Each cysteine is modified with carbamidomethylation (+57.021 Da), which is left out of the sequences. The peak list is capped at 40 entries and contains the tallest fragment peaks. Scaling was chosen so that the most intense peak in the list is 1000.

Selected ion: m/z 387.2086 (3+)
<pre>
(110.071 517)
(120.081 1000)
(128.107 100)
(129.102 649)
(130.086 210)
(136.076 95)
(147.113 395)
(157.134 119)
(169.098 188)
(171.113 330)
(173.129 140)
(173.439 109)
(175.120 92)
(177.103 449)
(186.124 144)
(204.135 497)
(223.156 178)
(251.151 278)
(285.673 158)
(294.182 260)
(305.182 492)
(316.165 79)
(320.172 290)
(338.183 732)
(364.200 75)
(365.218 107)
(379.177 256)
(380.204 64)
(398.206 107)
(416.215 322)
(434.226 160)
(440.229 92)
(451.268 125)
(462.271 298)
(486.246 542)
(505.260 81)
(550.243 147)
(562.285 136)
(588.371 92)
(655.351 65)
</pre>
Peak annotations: [(147.113, "y1+ +K"), (204.135, "y2+ +G"), (305.182, "y3+ +T"), (434.226, "y4+ +E"), (505.260, "y5+ +A"), (562.285, "y6+ +G"), (338.183, "b3+ +SLH"), (451.268, "b4+ +L"), (655.351, "b6+ +FG"), (129.102, "y1-H2O+"), (130.086, "y1-NH3+"), (186.124, "y2-H2O+"), (416.215, "y4-H2O+"), (320.172, "b3-H2O+"), (173.129, "a2+"), (223.156, "int. LH-CO"), (251.151, "int. LH"), (110.071, "H immonium"), (120.081, "F immonium")]
ID: SLHLFGAETGK
Certainty: confident
Modifications: none
Molecular formula: C52H82N14O16
Explained intensity: 63%
Backbone bonds with an ion: 8 of 10
Neutral mass: 1158.604 Da
Specificity: one end was not made by the enzyme

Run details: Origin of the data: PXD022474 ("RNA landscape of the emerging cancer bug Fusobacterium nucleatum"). The sample was taken from Fusobacterium nucleatum subsp. nucleatum ATCC 23726. The sample: strain: ATCC 23726. Proteins were subjected to digestion with trypsin. Instrument: Orbitrap Fusion, HCD.